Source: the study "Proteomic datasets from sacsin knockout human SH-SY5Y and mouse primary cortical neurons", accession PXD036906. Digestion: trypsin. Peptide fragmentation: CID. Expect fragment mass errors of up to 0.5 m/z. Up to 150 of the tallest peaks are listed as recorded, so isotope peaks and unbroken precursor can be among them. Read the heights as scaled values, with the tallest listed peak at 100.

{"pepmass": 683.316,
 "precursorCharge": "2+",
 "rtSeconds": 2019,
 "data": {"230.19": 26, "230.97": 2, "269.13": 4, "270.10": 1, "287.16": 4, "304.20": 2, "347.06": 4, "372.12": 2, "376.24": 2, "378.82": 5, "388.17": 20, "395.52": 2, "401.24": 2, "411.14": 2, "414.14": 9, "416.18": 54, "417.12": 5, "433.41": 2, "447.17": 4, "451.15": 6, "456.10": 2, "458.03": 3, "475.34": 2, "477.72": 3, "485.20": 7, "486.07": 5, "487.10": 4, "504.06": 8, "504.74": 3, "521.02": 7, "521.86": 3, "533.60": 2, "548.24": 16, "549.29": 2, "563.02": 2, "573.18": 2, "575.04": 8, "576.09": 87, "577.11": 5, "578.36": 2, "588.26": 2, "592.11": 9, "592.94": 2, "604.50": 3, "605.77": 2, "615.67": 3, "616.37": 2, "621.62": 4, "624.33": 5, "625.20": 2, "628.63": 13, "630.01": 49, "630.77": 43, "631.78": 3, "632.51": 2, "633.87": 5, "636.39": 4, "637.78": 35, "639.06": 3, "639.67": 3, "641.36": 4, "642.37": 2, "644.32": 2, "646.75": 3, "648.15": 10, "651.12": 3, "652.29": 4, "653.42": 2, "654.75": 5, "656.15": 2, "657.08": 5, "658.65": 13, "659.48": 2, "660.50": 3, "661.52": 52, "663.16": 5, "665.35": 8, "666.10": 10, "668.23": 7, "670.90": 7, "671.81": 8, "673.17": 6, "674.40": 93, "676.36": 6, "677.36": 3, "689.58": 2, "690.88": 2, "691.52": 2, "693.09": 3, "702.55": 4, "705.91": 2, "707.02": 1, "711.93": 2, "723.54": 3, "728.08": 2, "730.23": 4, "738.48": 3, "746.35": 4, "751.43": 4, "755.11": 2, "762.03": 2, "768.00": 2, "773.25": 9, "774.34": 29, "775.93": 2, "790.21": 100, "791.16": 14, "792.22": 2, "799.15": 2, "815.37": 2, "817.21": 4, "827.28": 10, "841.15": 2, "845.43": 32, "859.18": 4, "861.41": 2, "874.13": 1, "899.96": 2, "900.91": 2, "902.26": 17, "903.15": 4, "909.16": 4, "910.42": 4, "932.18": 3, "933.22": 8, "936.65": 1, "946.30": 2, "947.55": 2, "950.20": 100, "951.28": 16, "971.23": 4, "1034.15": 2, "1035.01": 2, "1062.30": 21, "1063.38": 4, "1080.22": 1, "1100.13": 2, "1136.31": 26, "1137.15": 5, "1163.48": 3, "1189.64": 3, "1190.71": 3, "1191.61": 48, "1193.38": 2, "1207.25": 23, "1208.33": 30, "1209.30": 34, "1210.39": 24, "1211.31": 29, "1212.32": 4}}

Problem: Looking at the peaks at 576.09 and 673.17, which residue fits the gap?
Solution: The spacing comes out at 97.08. That corresponds to proline (P), residue mass 97.05.

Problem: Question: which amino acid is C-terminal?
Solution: R = arginine.

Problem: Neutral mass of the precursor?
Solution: Result 1364.617 Da; calc: (m/z − 1.00728) × 2.

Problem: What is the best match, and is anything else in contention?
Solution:
  [+229.1629]-WC[+57.0215]PTAGC[+57.0215]ER (very high)

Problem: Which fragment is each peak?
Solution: {"790.21": "y(7)", "950.20": "y(8)", "674.40": "prec-H2O++", "576.09": "b(2)", "416.18": "b(1)", "1191.61": "b(8)", "845.43": "b(5)", "774.34": "b(4)", "1062.30": "b(7)", "388.17": "a(1)", "902.26": "b(6)", "548.24": "a(2)", "951.28": "y(8) isotope", "791.16": "y(7) isotope", "827.28": "b(5)-H2O", "592.11": "y(5)", "773.25": "y(7)-NH3", "933.22": "y(8)-NH3", "504.06": "y(4)-NH3", "521.02": "y(4)", "673.17": "b(3)", "577.11": "b(2) isotope", "417.12": "b(1) isotope", "903.15": "b(6) isotope", "1063.38": "b(7) isotope", "693.09": "y(6)", "521.86": "y(4) isotope", "592.94": "y(5) isotope"}

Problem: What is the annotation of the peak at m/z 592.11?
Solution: At m/z 592.11 the ion is y(5), which denotes the last 5 residues (AGCER), charge 1+.

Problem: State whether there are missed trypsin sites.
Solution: The peptide contains none.

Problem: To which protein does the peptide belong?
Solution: Ankyrin repeat and IBR domain-containing protein 1 (Ankib1, Q6ZPS6), residues 422 to 430.

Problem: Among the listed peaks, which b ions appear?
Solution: b1, b2, b3, b4, b5, b6, b7 and b8.